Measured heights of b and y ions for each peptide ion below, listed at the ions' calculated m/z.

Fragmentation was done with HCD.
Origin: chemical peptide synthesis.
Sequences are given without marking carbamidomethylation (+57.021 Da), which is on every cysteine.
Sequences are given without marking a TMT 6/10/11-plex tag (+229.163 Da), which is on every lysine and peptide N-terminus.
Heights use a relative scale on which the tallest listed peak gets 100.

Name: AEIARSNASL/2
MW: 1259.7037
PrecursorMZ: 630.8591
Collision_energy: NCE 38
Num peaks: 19
132.102 26 y1
219.134 70 y2
290.171 7 y3
301.207 69 b1
385.740 70 b5(2+)
429.256 22 b6(2+)
430.250 100 b2
486.277 41 b7(2+)
491.246 3 y5
521.796 37 b8(2+)
543.334 95 b3
565.312 82 b9(2+)
614.371 73 b4
647.347 8 y6
718.384 25 y7
831.468 34 y8
857.504 3 b6
960.511 33 y9
1042.584 2 b8

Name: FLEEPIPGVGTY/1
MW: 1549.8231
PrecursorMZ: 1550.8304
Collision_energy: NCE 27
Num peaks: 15
377.239 2 b1
490.323 3 b2
593.293 24 y6
619.365 9 b3
748.408 31 b4
803.430 9 y8
845.461 10 b5
932.472 3 y9
958.545 100 b6
1055.597 2 b7
1112.619 7 b8
1174.599 1 y11
1211.687 29 b9
1268.709 5 b10
1369.756 8 b11

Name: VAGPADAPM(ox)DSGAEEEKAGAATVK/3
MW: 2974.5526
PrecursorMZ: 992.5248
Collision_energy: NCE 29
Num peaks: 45
329.239 41 b1
376.276 25 y1
400.276 31 b2
457.297 23 b3
475.344 8 y2
554.350 1 b4
576.392 9 y3
602.395 18 y8(2+)
625.387 9 b5
647.429 11 y4
666.916 16 y9(2+)
718.466 5 y5
731.438 18 y10(2+)
740.414 100 b6
775.488 22 y6
795.959 8 y11(2+)
811.451 35 b7
831.477 3 y12(2+)
846.525 20 y7
859.988 10 y13(2+)
903.504 68 y14(2+)
908.504 3 b8
961.018 12 y15(2+)
1034.535 2 y16(2+)
1055.539 2 b9
1065.525 12 b17(2+)
1083.062 25 y17(2+)
1101.043 11 b18(2+)
1118.580 52 y18(2+)
1129.554 2 b19(2+)
1165.073 5 b20(2+)
1170.566 16 b10
1176.094 6 y19(2+)
1200.591 4 b21(2+)
1203.782 5 y8
1211.612 2 y20(2+)
1251.115 5 b22(2+)
1260.139 11 y21(2+)
1288.649 15 y22(2+)
1300.649 6 b23(2+)
1324.168 18 y23(2+)
1332.825 4 y9
1461.868 3 y10
1590.910 2 y11
1806.001 3 y14

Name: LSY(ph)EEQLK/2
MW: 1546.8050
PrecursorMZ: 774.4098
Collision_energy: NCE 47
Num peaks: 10
343.254 100 b1
376.276 85 y1
430.286 54 b2
489.360 33 y2
617.418 9 y3
673.316 11 b3
746.461 8 y4
802.359 21 b4
931.401 13 b5
1059.460 10 b6

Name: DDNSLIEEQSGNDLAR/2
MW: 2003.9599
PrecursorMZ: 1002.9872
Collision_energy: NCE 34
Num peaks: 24
175.119 39 y1
246.156 6 y2
345.197 33 b1
359.240 94 y3
460.224 100 b2
474.267 6 y4
574.267 22 b3
645.331 11 y6
661.299 28 b4
732.363 11 y7
774.383 44 b5
860.422 22 y8
887.467 44 b6
989.465 28 y9
1016.510 33 b7
1118.507 28 y10
1145.552 22 b8
1231.591 17 y11
1273.611 11 b9
1344.675 11 y12
1431.707 11 y13
1545.750 28 y14
1646.734 11 b13
1660.777 6 y15

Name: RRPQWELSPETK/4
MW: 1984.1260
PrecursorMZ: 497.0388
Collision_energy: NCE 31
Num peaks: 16
239.165 5 y2(2+)
352.213 33 y4(2+)
361.540 14 b6(3+)
376.276 37 y1
384.246 1 b4(2+)
399.235 8 b7(3+)
428.245 27 b8(3+)
460.596 15 b9(3+)
477.323 85 y2
503.611 7 b10(3+)
541.806 26 b6(2+)
598.349 22 b7(2+)
606.366 24 y3
641.865 100 b8(2+)
703.419 11 y4
754.912 22 b10(2+)

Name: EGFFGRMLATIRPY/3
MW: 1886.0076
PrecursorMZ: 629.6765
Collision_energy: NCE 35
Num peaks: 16
279.134 100 y2
359.213 22 b1
435.235 11 y3
462.250 69 b6(2+)
548.319 13 y4
563.303 58 b3
619.831 40 b9(2+)
649.367 40 y5
670.355 56 b10(2+)
710.371 36 b4
720.404 69 y6
726.897 38 b11(2+)
764.908 40 y13(2+)
767.393 18 b5
833.488 51 y7
964.528 42 y8

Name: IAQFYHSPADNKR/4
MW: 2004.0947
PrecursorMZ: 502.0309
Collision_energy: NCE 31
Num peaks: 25
175.119 6 y1
266.692 1 y2(2+)
323.714 69 y3(2+)
343.254 4 b1
381.227 2 y4(2+)
385.214 33 y8(3+)
414.291 9 b2
416.746 1 y5(2+)
439.568 9 y9(3+)
465.272 83 y6(2+)
488.591 4 y10(3+)
495.274 21 b6(2+)
508.788 100 y7(2+)
538.790 17 b7(2+)
542.350 35 b3
554.956 2 y12(3+)
577.317 65 y8(2+)
611.002 4 b12(3+)
646.420 1 y3
658.849 12 y9(2+)
680.348 9 b10(2+)
689.418 26 b4
732.383 4 y10(2+)
852.482 15 b5
929.537 2 y6

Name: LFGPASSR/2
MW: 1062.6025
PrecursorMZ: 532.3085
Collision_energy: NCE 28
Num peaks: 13
175.119 53 y1
262.151 7 y2
343.254 71 b1
349.183 4 y3
420.220 1 y4
490.323 36 b2
547.344 56 b3
574.294 40 y6
644.397 3 b4
715.434 52 b5
721.363 100 y7
802.466 38 b6
889.498 29 b7